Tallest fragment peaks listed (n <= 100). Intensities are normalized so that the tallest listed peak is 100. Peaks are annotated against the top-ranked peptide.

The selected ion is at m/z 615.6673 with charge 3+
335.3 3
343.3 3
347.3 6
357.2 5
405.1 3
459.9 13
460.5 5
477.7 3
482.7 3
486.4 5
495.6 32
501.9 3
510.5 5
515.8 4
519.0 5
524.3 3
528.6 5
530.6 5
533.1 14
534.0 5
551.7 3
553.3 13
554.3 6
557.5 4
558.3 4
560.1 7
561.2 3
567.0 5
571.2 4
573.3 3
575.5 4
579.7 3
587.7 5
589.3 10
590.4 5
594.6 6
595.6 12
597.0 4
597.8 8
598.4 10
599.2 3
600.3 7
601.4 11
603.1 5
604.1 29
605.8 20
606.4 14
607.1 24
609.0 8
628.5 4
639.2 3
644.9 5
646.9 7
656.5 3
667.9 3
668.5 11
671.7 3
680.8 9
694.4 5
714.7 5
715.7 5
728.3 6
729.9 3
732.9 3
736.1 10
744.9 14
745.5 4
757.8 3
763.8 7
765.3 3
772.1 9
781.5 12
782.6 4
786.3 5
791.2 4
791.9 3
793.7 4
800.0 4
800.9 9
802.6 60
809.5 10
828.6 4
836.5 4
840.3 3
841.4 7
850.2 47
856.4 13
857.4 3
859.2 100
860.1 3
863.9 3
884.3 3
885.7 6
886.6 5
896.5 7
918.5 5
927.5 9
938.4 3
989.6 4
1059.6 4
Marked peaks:
357.2 b3
459.9 y8^2
495.6 y9^2
533.1 b10^2
553.3 y5
589.3 b11^2
595.6 y11^2
680.8 y13^2
744.9 y14^2
772.1 b14^2
781.5 y7
782.6 y7+i
802.6 y15^2
850.2 b16^2
856.4 b8
857.4 b8+i
859.2 y16^2
918.5 y8
927.5 b9
989.6 y9
Plausible peptides:
* KLDEAVAEAHLDHLGVK, 99%
Precursor mass error: +0.5 ppm
Bond coverage: 12 of 16
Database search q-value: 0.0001
Measured neutral mass: 1843.980 Da
Stretches of unproven order: A5-V6, A7-E8, H13-L14, G15-V16

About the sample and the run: Species listed for the study: Bathymodiolus thermophilus and Bathymodiolus azoricus. Sample conditions: material: gill tissue. For digestion, trypsin was used. Fragment tolerance: 0.5 m/z.